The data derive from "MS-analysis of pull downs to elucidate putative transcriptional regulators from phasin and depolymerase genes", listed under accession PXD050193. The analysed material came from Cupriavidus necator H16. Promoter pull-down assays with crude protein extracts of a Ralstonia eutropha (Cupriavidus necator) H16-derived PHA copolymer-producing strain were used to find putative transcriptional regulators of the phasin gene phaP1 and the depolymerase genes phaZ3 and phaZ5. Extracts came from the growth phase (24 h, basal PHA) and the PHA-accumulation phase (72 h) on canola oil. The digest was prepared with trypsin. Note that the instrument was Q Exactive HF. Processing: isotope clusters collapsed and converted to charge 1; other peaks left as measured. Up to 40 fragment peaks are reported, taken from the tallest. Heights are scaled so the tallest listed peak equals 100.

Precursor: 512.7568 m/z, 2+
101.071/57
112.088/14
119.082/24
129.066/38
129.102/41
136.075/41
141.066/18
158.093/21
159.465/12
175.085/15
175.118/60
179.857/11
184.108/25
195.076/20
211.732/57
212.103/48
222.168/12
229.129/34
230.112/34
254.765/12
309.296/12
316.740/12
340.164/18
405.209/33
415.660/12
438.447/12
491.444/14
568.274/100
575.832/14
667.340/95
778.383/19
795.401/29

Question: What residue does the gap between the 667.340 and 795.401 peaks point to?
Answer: The gap comes to 128.061. The residue that fits is glutamine (Q), residue mass 128.059.

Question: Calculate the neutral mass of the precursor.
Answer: The neutral mass is 1023.499 Da, from (m/z − 1.00728) × 2.

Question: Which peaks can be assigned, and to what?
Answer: 175.118: y1 +R, 405.209: y3 +TE, 568.274: y4 +Y, 667.340: y5 +V, 795.401: y6 +Q, 129.066: b2 +AG, 230.112: b3 +T, 158.093: y1-NH3, 778.383: y6-NH3, 212.103: b3-H2O, 340.164: b4-H2O, 101.071: a2, 112.088: immonium R-NH3, 136.075: immonium Y

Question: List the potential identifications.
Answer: AGTQVYTER (high)